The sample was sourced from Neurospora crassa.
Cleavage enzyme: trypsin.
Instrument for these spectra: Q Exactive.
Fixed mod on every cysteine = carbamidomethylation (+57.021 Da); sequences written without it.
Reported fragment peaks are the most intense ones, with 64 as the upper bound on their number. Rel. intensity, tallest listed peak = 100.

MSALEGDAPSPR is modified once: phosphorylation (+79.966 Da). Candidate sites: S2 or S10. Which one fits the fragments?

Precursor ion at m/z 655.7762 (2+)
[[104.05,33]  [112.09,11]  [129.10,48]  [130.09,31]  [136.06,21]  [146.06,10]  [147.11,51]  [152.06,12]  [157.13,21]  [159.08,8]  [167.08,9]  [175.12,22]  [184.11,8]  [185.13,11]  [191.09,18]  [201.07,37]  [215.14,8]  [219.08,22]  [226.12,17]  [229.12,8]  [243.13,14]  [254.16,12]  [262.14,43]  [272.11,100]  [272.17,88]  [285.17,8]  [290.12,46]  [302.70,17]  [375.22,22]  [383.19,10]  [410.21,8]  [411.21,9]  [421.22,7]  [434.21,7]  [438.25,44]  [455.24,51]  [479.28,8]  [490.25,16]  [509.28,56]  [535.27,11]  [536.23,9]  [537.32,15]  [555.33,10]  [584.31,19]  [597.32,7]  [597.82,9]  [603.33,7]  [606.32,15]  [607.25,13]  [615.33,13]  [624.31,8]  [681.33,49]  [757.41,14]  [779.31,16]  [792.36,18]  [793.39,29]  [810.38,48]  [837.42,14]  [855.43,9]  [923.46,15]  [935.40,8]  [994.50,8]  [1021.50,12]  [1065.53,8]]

Compatible with b2 at 219.08, b3 at 290.12 and y7 at 779.31: S10. Not compatible: S2. The modification is assigned to S10: MSALEGDAPS(ph)PR.

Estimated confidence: 99%
Fragment matches: 104.05 = immonium M; 112.09 = immonium R-NH3; 157.13 = internal AL-CO; 159.08 = internal SA; 175.12 = y1; 185.13 = internal AL; 191.09 = a2; 201.07 = b2-H2O; 215.14 = internal LE-CO; 219.08 = b2; 243.13 = internal LE; 254.16 = y2-H2O; 272.11 = b3-H2O; 272.17 = y2; 290.12 = b3; 438.25 = y4-H3PO4; 509.28 = y5-H3PO4; 536.23 = y4; 624.31 = y6-H3PO4; 681.33 = y7-H3PO4; 779.31 = y7; 810.38 = y8-H3PO4; 923.46 = y9-H3PO4; 994.50 = y10-H3PO4